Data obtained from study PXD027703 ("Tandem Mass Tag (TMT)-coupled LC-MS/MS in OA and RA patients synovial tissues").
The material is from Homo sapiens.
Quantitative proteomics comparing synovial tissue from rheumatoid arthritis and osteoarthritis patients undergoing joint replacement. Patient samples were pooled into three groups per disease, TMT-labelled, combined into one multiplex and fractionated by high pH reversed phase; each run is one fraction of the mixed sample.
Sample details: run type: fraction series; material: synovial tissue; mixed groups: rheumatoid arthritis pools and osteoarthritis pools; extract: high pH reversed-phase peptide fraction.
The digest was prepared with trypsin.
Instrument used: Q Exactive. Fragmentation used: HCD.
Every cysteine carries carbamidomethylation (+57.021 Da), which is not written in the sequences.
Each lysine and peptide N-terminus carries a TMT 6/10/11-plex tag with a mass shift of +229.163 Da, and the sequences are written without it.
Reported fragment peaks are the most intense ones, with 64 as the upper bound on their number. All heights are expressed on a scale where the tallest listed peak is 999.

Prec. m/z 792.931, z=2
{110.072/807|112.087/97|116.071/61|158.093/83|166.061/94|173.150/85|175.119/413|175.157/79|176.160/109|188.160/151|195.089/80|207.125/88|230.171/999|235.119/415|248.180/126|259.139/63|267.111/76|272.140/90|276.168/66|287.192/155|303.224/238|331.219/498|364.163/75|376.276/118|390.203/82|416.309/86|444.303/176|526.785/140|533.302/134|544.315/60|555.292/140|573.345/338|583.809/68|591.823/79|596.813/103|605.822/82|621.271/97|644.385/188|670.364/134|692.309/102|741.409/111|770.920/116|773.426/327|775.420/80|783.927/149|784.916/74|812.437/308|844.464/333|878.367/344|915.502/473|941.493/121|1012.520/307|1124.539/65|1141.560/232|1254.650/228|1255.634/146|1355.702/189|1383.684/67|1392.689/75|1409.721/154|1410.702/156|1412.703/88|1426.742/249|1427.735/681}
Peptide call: TIEAEAAHGTVTR
Conf.: almost certain
Matched intensity: 62%
Bonds covered: 12 of 12
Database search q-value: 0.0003
Observed mass: 1583.847 Da
Matched peaks: 230.171 [whole tag], 110.072 [imm(H)], 331.219 [b1], 915.502 [b7], 175.119 [y1], 573.345 [b3], 844.464 [b6], 773.426 [b5], 812.437 [y8], 1012.520 [y10], 303.224 [a1], 1141.560 [y11], 1254.650 [y12], 644.385 [b4], 444.303 [b2], 783.927 [prec-H2O++], 526.785 [b8++], 555.292 [b9++], 670.364 [y6], 533.302 [y5], 941.493 [y9], 741.409 [y7], 596.813 [b10-H2O++], 112.087 [imm(R-NH3)], 416.309 [a2], 158.093 [y1-NH3], 605.822 [b10++], 195.089 [int(HG)], 276.168 [y2], 1124.539 [y11-NH3], 259.139 [y2-NH3]